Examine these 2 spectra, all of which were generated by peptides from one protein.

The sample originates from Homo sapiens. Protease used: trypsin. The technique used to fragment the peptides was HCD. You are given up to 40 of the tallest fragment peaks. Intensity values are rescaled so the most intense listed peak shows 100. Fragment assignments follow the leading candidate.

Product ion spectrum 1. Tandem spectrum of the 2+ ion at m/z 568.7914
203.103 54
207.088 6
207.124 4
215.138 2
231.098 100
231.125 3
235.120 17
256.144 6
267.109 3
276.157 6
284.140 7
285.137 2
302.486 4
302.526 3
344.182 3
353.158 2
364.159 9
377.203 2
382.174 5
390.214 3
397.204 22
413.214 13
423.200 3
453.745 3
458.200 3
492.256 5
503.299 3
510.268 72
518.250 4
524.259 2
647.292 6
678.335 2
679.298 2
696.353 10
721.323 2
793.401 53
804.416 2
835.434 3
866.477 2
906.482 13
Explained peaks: y2 +EK 276.157; y3 +H 413.214; y4 +P 510.268; y5 +W 696.353; y6 +P 793.401; y6^2+ 397.204; y7 +L 906.482; y7^2+ 453.745; b2 +TE 231.098; b3 +L 344.182; y4-18 492.256; y5-18 678.335; a2 203.103; int. PH-28 207.124; int. PH 235.120; int. PW-28 256.144; int. HE 267.109; int. PW 284.140; int. PHE 364.159; int. PWPH 518.250; int. PWPHE 647.292
Sequence: TELPWPHEK [99%]

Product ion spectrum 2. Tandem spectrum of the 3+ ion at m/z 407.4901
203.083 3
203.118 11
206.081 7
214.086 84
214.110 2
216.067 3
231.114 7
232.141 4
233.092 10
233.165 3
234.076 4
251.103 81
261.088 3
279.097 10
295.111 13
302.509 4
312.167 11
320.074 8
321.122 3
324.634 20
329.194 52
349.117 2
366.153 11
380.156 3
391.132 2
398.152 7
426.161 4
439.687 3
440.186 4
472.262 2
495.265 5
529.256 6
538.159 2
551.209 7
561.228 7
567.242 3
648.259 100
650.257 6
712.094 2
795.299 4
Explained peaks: y2 +GR 232.141; y3 +P 329.194; y4 +C[Cysteinyl] 551.209; y5 +P 648.259; y5^2+ 324.634; y6 +M[Oxidation] 795.299; y6^2+ 398.152; b2 +DY 279.097; b3 +F 426.161; y3-17 312.167; y6-64^2+ 366.153; b2-18 261.088; a2 251.103; int. FM[Oxidation] 295.111; int. PC[Cysteinyl] 320.074
Sequence: DYFM[Oxidation]PC[Cysteinyl]PGR [90%]

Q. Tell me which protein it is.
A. Hemopexin (HPX, P02790).

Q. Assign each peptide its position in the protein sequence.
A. DYFMPCPGR (226-234), TELPWPHEK (394-402).

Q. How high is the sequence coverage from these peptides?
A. The coverage comes to 18 of 462 residues, or 4%.